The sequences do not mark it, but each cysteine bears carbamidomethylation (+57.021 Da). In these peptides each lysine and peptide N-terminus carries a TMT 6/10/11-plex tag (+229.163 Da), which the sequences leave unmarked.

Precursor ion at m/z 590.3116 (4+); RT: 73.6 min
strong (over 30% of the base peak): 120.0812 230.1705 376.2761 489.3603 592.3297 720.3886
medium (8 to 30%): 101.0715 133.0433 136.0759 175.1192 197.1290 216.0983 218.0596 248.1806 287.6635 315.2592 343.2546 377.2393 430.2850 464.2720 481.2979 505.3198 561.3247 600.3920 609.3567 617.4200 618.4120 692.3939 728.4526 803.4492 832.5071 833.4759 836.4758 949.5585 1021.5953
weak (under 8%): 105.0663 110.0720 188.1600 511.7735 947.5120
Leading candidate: FSQQLNSQGCFSQQIK (99%)
Mods: only the fixed ones
Share of listed intensity explained: 67%
Backbone bonds with an ion: 10 of 15
Source protein: Alpha-2-macroglobulin (A2M, A0ABI7YCN6)
Protein positions: 279-294
Species: Felis catus
Measured neutral mass: 2357.217 Da
Order not shown by the fragments: S7-F11, S12-Q13
Fragment assignments: y1 at 376.2761 | y2 at 489.3603 | y3 at 617.4200 | y5 at 832.5071 | b1 at 377.2393 | b2 at 464.2720 | b3 at 592.3297 | b4 at 720.3886 | b5 at 833.4759 | b6 at 947.5120 | y3-NH3 at 600.3920 | y4-NH3 at 728.4526 | a4 at 692.3939 | int(SQ) at 216.0983 | int(GC) at 218.0596 | imm. Q at 101.0715 | imm. F at 120.0812 | imm. C(cam) at 133.0433 | cleaved tag at 230.1705

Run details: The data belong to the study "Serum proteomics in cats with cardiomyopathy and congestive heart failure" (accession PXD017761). Sampled organism(s): Felis catus. Sample conditions: material: serum. The proteins had been digested by trypsin. The instrument in this experiment was Q Exactive.